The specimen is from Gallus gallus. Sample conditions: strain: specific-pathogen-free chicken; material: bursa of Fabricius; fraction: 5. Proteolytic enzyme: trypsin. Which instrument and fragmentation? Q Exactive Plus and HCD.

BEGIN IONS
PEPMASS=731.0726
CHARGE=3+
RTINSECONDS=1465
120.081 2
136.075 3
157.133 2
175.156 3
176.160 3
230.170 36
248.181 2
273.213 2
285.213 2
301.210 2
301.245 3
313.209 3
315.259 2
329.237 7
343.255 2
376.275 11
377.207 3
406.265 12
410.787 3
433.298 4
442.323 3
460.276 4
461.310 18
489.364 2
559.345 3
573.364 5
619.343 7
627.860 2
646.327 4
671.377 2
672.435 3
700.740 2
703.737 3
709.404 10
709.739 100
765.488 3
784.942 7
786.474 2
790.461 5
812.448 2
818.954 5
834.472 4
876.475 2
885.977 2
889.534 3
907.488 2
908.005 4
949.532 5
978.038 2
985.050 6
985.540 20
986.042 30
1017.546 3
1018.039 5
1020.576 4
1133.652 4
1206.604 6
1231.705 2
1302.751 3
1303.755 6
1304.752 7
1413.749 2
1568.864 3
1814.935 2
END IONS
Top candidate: [+229.1629]-M[+15.9949]FVGGLSW[+31.9898]DTSK[+229.1629]K[+229.1629]
Conf.: good, 85%
Mods: a TMT 6/10/11-plex tag on the N-terminus, oxidation on M1, dioxidation on W8, a TMT 6/10/11-plex tag on K12 and a TMT 6/10/11-plex tag on K13 | Mass error: -0.2 ppm | Share of listed intensity explained: 51% | Precursor neutral mass: 2190.196 Da | Residues the ladder does not order: G4-L6, W8-D9, S11-K12
Assignments:
mz,ion
120.081,immonium F
230.170,tag ion
376.275,y1
377.207,b1
410.787,y3++
460.276,b2-CH4SO
461.310,y4++
559.345,b3-CH4SO
619.343,y6-NH3++
627.860,y6++
671.377,y7++
709.739,precursor-CH4SO+++
784.942,y10++
786.474,b6-CH4SO
834.472,y11++
908.005,y12++
1206.604,b9-CH4SO
1568.864,y10